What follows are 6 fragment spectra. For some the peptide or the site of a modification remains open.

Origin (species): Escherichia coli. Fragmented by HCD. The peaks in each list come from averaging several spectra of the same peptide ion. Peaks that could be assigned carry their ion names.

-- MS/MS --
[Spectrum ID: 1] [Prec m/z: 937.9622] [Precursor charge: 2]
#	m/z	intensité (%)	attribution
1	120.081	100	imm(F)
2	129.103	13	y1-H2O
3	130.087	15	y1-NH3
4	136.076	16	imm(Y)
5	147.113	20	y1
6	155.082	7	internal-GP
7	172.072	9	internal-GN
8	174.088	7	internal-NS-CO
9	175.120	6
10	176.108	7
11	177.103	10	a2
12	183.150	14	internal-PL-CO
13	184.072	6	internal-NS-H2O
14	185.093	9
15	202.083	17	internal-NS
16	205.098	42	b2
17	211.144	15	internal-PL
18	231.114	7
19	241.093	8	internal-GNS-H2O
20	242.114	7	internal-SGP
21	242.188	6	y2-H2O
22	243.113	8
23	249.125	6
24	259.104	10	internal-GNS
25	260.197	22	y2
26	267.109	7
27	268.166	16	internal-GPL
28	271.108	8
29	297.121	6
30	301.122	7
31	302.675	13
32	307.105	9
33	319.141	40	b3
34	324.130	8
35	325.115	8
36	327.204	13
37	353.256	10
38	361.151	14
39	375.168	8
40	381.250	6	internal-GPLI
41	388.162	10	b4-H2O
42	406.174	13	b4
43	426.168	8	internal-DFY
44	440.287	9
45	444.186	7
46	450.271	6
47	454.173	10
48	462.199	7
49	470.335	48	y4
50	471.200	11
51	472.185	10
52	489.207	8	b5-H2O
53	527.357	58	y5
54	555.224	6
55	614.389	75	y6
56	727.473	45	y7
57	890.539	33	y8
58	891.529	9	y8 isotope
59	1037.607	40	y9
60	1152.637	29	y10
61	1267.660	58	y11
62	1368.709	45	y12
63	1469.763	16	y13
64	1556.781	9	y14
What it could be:
#1 FGNSTTN(deam)DFYLSGPLIK	0.99
Calculated mass: 1873.9098 Da; Order not fixed by the main ion series: F1-G2, P14-L15

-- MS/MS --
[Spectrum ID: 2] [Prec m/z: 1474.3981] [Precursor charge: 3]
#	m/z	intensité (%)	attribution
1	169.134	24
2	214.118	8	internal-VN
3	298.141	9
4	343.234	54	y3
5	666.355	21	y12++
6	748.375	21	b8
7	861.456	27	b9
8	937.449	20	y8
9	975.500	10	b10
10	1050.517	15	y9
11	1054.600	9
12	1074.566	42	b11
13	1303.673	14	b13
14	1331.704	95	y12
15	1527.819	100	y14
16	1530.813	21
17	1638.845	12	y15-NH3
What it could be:
#1 GGHPVNSVLNVTQAEQ(deam)TFVFDN(deam)VYFQPVPALLC(cam)EFSAPVK	0.45
#2 GGHPVNSVLNVTQAEQTFVFDN(deam)VYFQ(deam)PVPALLC(cam)EFSAPVK	0.25
#3 GGHPVNSVLN(deam)VTQAEQTFVFDN(deam)VYFQPVPALLC(cam)EFSAPVK	0.15
#4 GGHPVNSVLNVTQ(deam)AEQTFVFDN(deam)VYFQPVPALLC(cam)EFSAPVK	0.05
Taxon: Escherichia coli

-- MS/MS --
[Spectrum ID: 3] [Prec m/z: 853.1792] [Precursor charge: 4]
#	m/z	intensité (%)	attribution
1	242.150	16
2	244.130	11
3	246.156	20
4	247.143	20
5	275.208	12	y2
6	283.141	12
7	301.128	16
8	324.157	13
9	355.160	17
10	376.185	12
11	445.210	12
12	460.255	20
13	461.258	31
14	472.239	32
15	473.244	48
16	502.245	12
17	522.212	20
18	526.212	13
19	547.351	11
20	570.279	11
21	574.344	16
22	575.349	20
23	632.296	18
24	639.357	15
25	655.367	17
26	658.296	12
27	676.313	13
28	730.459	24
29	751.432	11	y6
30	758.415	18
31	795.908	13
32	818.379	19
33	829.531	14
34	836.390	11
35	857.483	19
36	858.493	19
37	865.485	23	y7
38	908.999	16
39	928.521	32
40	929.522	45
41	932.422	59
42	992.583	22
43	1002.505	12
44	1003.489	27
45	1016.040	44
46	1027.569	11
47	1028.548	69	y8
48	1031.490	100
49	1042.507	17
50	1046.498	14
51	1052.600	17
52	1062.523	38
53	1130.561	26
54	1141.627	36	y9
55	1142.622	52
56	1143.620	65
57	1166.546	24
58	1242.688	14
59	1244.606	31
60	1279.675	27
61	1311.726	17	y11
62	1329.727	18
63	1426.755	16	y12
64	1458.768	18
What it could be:
#1 ETPN(deam)ATWPVHAVITNSTYDGLLYNTDFIKK	0.35
#2 ETPNATWPVHAVITN(deam)STYDGLLYNTDFIKK	0.25

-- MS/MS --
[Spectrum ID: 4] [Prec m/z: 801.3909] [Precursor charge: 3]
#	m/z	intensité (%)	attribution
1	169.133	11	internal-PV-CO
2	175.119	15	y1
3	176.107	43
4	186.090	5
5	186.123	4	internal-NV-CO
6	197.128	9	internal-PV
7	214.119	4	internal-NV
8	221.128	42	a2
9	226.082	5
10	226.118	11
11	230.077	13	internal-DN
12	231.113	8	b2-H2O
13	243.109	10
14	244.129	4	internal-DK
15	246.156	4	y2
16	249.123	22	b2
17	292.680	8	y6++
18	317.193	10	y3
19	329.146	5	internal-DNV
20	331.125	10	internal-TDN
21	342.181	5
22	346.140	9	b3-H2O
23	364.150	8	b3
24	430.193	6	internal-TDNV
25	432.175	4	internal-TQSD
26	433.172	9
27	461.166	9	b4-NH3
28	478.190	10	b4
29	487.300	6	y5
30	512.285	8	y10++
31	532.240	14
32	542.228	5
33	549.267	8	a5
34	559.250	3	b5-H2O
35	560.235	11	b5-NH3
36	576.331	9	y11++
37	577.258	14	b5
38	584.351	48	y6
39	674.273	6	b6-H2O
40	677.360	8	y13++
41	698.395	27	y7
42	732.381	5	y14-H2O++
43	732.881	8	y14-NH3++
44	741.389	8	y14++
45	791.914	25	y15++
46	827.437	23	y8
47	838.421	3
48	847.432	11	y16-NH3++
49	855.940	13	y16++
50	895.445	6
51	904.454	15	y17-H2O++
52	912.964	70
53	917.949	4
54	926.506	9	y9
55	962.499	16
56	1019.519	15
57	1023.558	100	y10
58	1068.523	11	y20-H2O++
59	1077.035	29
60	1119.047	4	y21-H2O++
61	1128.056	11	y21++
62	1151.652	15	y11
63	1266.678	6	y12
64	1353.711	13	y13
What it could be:
#1 FTDNVN(deam)QTQSDKPVENPGIAAR	0.60
#2 FTDN(deam)VNQTQSDKPVENPGIAAR	0.40
Taxon: Escherichia coli

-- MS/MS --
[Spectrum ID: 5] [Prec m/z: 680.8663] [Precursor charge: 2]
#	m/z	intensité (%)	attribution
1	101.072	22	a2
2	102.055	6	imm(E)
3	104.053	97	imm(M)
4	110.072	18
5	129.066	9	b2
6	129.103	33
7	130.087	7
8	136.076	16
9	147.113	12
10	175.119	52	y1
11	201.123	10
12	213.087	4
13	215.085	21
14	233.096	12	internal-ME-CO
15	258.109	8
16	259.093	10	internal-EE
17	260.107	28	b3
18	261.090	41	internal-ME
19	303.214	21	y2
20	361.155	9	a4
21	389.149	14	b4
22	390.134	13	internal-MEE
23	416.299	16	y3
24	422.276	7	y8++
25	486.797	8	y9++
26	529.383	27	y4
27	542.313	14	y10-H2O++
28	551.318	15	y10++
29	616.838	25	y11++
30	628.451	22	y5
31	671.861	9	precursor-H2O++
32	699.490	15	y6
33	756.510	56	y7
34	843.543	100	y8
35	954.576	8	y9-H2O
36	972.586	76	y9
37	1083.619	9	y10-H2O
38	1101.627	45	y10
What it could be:
#1 GAMEESGAVLIKR	0.99
Calculated mass: 1359.7180 Da; Taxon: Escherichia coli; Order not fixed by the main ion series: G1-A2

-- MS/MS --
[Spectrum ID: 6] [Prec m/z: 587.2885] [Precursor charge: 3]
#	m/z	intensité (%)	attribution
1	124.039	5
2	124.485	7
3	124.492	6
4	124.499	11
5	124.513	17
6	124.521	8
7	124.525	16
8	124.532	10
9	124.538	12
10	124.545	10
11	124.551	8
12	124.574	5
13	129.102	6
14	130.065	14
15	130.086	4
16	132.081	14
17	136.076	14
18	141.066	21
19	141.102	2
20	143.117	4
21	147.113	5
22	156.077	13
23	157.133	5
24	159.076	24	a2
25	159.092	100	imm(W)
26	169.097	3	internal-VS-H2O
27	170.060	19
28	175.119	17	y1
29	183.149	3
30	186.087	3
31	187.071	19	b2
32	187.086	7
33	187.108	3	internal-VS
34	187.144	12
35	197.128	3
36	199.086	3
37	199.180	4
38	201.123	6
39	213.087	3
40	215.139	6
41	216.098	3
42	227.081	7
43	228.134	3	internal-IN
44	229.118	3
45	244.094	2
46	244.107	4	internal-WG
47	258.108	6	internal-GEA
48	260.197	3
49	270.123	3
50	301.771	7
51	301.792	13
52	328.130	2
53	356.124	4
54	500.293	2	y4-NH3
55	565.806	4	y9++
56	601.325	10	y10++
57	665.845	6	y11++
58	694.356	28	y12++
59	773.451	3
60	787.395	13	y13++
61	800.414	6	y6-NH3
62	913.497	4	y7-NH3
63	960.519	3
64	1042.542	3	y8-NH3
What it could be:
#1 GEWGEAAEINWVSRR	0.90
Calculated mass: 1758.8438 Da; Order not fixed by the main ion series: G1-E2, A7-R14